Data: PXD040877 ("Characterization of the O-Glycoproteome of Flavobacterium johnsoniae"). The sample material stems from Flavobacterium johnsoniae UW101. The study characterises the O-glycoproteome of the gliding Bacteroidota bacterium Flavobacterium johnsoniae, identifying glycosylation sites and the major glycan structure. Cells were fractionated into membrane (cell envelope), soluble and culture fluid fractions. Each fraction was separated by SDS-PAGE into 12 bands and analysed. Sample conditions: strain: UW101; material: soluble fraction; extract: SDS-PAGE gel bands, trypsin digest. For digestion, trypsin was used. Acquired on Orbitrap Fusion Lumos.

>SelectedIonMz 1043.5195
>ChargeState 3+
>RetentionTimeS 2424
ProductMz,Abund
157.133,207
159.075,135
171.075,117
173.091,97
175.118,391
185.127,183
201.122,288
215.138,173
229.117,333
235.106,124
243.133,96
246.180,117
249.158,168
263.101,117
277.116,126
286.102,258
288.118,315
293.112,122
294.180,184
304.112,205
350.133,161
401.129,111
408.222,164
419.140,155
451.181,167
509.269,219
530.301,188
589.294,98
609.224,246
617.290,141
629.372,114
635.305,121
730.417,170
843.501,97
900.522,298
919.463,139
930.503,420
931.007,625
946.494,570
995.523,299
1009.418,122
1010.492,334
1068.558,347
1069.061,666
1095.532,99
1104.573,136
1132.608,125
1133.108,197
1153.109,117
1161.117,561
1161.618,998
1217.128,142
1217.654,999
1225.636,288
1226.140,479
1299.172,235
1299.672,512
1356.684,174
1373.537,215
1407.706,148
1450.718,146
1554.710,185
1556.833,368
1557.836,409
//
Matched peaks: y1 (175.118), a2 (201.122), b2 (229.117), DST-H2O internal (286.102), DST internal (304.112), DSTD internal (419.140), STDF internal (451.181), y5 (530.301), PGYGLT internal (589.294), y6 (629.372), y7 (730.417), y8 (843.501), y9 (900.522), y17(2+) (930.503), y17(2+)+i (931.007), y19(2+) (1068.558), y19(2+)+i (1069.061), y20(2+) (1132.608), y20(2+)+i (1133.108), y21(2+) (1161.117), y21(2+)+i (1161.618), y22-NH3(2+) (1217.128), y12 (1217.654), y22(2+) (1225.636), y22(2+)+i (1226.140), y23(2+) (1299.172), y23(2+)+i (1299.672), y24(2+) (1356.684), y26(2+) (1450.718), b13-H2O (1554.710), y15 (1556.833), y15+i (1557.836)
Ranking: {"IDSTDFEGKFEFRPLEPGYGLTVGNALR": 0.99}
PTMs: none | Elemental formula: C142H214N36O44 | Mass error: -7.9 ppm | Bond coverage: 16 of 27 | Source protein: DNA-directed RNA polymerase subunit alpha (rpoA, A5FN15) | Residues: 15-42 | Taxon: Flavobacterium johnsoniae | Cleavage: one end was not made by the enzyme